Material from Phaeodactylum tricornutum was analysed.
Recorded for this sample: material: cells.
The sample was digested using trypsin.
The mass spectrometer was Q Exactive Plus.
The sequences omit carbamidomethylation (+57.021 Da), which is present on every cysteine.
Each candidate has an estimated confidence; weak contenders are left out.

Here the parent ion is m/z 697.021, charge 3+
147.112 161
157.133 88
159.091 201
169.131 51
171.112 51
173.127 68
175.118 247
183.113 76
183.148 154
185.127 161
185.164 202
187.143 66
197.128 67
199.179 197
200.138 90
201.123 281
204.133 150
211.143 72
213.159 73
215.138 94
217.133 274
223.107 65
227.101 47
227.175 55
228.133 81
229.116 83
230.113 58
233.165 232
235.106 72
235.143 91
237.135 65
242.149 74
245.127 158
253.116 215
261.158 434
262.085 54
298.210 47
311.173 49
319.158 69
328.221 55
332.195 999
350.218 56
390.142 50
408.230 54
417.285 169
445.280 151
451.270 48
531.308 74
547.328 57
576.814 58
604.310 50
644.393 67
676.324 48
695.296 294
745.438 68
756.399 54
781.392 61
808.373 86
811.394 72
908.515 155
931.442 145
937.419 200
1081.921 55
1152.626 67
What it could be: {"VHLDDDLEPFYTILVDGK": "99%"}
Mods: none
Monoisotopic mass: 2088.0415 Da
Matched intensity: 20%
Bond coverage: 12 of 17
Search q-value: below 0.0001
Protein's organism: Phaeodactylum tricornutum
Observed mass: 2088.041 Da
Order taken from the database: V1-H2, P9-F10, L14-V15
Fragment assignments:
m/z 147.112: y1+ +K
m/z 204.133: y2+ +G
m/z 319.158: y3+ +D
m/z 531.308: y5+ +LV
m/z 644.393: y6+ +I
m/z 745.438: y7+ +T
m/z 908.515: y8+ +Y
m/z 1152.626: y10+ +PF
m/z 576.814: y10++
m/z 237.135: b2+ +VH
m/z 350.218: b3+ +L
m/z 695.296: b6+ +DDD
m/z 808.373: b7+ +L
m/z 937.419: b8+ +E